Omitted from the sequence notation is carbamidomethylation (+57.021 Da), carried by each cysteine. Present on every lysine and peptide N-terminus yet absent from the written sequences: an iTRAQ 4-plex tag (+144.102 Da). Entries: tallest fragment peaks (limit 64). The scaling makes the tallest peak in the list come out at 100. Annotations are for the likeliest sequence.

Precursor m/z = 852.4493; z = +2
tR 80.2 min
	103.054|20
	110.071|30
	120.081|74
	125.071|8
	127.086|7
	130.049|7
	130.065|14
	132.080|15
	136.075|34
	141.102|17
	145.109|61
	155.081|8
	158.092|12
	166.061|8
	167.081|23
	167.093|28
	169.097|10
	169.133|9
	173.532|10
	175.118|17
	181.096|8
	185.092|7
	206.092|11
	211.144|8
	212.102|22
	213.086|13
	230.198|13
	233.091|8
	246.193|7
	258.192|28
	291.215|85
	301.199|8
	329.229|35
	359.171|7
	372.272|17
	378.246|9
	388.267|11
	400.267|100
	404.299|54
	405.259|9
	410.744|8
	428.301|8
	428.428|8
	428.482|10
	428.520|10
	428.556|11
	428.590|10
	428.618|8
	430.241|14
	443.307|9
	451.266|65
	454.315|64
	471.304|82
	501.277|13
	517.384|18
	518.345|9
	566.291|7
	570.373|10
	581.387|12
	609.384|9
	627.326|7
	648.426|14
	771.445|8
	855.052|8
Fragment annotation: b3 = 400.27, b4 = 471.30, immonium F = 120.08, y3 = 451.27, cleaved tag = 145.11, b2 = 329.23, immonium Y = 136.08, b1 = 258.19, y1 = 175.12, a3 = 372.27, a1 = 230.20, y1-17 = 158.09, b5 = 570.37, a4 = 443.31, b7 = 771.45, y4 = 566.29
Peptide matches:
- LAAAVSNFGYDLYR | very strong
Modifications: only the fixed ones; Formula: C76[13C]3H118N19[15N]O22; Monoisotopic mass: 1702.8801 Da; Precursor neutral mass: 1702.884 Da

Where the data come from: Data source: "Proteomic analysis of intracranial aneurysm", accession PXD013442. Source species: Homo sapiens. The study examines the proteomic basis of intracranial aneurysm formation, rupture and subsequent cerebral vasospasm. Pooled brain vessel tissue and serum from three patient subgroups with intracranial aneurysm and a control group without cerebrovascular disorder were compared by iTRAQ labelling, with each run holding all four groups. Sample conditions: material: brain vessel tissue; groups in itraq mix: control and three intracranial aneurysm subgroups (pooled). Protein cleavage by trypsin. Run on LTQ Orbitrap, fragmented with HCD.